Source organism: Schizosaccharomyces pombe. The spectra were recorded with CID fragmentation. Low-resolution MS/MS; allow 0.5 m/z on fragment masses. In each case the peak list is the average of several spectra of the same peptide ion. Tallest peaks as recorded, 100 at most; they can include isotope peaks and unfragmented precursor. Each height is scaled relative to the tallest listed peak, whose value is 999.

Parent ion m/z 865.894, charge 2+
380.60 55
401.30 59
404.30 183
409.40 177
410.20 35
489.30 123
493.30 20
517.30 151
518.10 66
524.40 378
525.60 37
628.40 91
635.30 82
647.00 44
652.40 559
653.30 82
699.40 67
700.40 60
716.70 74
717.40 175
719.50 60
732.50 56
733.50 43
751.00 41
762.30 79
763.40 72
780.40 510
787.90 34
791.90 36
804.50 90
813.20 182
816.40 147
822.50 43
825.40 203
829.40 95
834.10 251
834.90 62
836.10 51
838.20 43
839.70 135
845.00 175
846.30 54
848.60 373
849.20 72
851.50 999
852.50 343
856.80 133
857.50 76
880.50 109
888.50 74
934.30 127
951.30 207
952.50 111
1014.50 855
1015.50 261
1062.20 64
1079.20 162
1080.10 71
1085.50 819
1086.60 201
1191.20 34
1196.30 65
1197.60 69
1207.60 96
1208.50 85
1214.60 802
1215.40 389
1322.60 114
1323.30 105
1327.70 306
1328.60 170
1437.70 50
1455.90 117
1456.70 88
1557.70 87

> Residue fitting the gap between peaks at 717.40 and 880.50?
The step is 163.10; tyrosine (Y) has residue mass 163.06 and matches it.

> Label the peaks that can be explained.
409.40  y3
524.40  y4
652.40  y5
780.40  y6
851.50  y7
1014.50  y8
1085.50  y9
1214.60  y10
1327.70  y11
1455.90  y12
404.30  b3
517.30  b4
717.40  b6
880.50  b7
1207.60  b10
1322.60  b11
635.30  y5-NH3
1197.60  y10-NH3
1437.70  y12-H2O
719.50  y12-H2O(2+)
628.40  b5-H2O
699.40  b6-H2O
489.30  a4
856.80  prec-H2O(2+)
410.20  y3+i
525.60  y4+i
653.30  y5+i
852.50  y7+i
1015.50  y8+i
1086.60  y9+i
1208.50  b10+i
1215.40  y10+i
1328.60  y11+i

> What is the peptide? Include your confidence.
M[+15.9949]QQIEAYAQQDYAR (very high, 99%)

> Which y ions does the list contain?
y3, y4, y5, y6, y7, y8, y9, y10, y11 and y12.

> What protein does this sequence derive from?
Pre-mRNA-splicing factor cdc5 (cdc5, P39964), residues 739 to 752.

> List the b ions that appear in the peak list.
b3, b4, b6, b7, b10 and b11.